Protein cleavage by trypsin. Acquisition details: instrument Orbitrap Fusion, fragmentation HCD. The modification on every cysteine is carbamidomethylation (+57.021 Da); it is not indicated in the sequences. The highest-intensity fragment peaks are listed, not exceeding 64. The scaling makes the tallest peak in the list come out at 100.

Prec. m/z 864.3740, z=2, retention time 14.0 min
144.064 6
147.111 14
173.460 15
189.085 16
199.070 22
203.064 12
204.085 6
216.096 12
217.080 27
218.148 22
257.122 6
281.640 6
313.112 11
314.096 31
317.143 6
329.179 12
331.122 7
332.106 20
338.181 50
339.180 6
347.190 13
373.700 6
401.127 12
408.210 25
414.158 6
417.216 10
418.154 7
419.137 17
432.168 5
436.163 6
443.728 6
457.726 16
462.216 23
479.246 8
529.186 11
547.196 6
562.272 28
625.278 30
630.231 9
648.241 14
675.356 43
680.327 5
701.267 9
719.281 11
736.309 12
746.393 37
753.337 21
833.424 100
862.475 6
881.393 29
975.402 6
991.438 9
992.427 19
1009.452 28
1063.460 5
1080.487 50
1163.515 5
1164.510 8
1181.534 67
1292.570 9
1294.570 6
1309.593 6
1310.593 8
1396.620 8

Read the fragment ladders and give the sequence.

The 2+ precursor ion, m/z 864.3740, has neutral mass 1726.733 Da.

y ladder from the C-terminus, baseline water + proton = 19.018:
y1 147.111: +128.093 = K
y2 218.148: +71.037 = A
y3 347.190: +129.042 = E
y4 462.216: +115.026 = D
y5 625.278: +163.062 = Y
y6 753.337: +128.059 = Q
y7 881.393: +128.056 = Q
y8 1009.452: +128.059 = Q
y9 1080.487: +71.035 = A
y10 1181.534: +101.047 = T
y11 1309.593: +128.059 = Q
y12 1396.620: +87.027 = S
From the last y ion to the intact peptide (MH+): 331.12 = residues left unassigned

b ladder, read from the N-terminal end, beginning with a proton (1.007):
b2 217.080: +216.073 = possibly D + T, or E + S (order not shown)
b3 332.106: +115.026 = D
b4 419.137: +87.031 = S
b5 547.196: +128.059 = Q
b6 648.241: +101.045 = T
b7 719.281: +71.040 = A
b9 975.402: +256.121 = perhaps Q + Q

Putting the steps together: [gap 216.073]DSQTAQQQYDEAK. This is not a full sequence.

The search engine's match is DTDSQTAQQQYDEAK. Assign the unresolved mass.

DT weighs 216.075, for the gap of 216.073.
Peptide mass: 1726.728 Da (calculated).

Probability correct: 0.99
Ions assigned:
ion	m/z
y1	147.11
y2	218.15
y3	347.19
y4	462.22
y5	625.28
y6	753.34
y7	881.39
y8	1009.45
y9	1080.49
y10	1181.53
y11	1309.59
y12	1396.62
b2	217.08
b3	332.11
b4	419.14
b5	547.20
b6	648.24
b7	719.28
b9	975.40
y3-18	329.18
y6-17	736.31
y8-18	991.44
y8-17	992.43
y9-17	1063.46
y10-18	1163.52
y10-17	1164.51
y11-17	1292.57
b2-18	199.07
b3-18	314.10
b4-18	401.13
b5-18	529.19
b6-18	630.23
b7-18	701.27
a2	189.09
int. DS	203.06
int. SQ	216.10
int. QQ	257.12
int. DSQ-18	313.11
int. SQT	317.14
int. DSQ	331.12
int. TDSQ	432.17
y11 isotope	1310.59